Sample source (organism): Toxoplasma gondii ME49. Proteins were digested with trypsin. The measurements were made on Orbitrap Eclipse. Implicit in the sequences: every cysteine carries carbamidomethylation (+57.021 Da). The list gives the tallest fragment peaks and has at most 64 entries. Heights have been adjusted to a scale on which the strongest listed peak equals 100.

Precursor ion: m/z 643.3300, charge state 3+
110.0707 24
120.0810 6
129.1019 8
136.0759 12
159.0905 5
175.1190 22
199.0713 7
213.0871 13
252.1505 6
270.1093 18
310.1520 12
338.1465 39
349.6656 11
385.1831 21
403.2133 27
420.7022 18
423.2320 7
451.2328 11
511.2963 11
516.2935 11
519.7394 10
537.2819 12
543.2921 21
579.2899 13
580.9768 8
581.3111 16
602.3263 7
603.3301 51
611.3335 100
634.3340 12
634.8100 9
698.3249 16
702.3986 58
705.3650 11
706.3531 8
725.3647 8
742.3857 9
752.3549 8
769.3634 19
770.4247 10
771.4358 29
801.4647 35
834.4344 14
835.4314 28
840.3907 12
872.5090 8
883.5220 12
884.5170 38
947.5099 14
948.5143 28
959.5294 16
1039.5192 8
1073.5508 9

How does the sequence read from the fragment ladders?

The uncharged mass of the precursor at m/z 643.3300 (3+) is 1926.968 Da.

We read the y series from the C-terminus, starting from water plus a proton (19.018):
y1 175.1190: +156.1012 = R
y3 403.2133: +228.0943 = a gap that could be D + L/I, or E + V, or M + P, or N + N
y4 516.2935: +113.0802 = L/I
y5 603.3301: +87.0366 = S
y6 702.3986: +99.0685 = V
y7 801.4647: +99.0661 = V
y8 872.5090: +71.0443 = A
y9 959.5294: +87.0204 = S
Delta mass, final y ion to intact peptide (MH+): 968.45 = unidentified residues

Beginning at a proton (1.007), read the b ions from the N-terminus:
b? 385.1831: +384.1758 = unidentified residues
b? 698.3249: +313.1418 = unidentified residues
b? 769.3634: +71.0385 = A
b? 840.3907: +71.0273 = A

From b 840.3907, y 959.5294 and the neutral mass: 129.06 = E

The steps fix [384.1758 Da][313.1418 Da]AAESAVVSL[228.0943 Da]R, where a mass stands for residues that they leave open. I and L are not distinguished.

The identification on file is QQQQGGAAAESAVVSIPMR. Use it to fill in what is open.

384.1758: QQQ, 384.176 by calculation
313.1418: QGGA, 313.139 by calculation
228.0943: PM, 228.093 by calculation
Peptide mass: 1926.958 Da (calculated).

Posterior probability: 0.99
Matched peaks:
y6	702.3986
y5	603.3301
y7	801.4647
y3	403.2133
y1	175.1190
b3	385.1831
b8	769.3634
y9	959.5294
b7	698.3249
b9	840.3907
y4	516.2935
y8	872.5090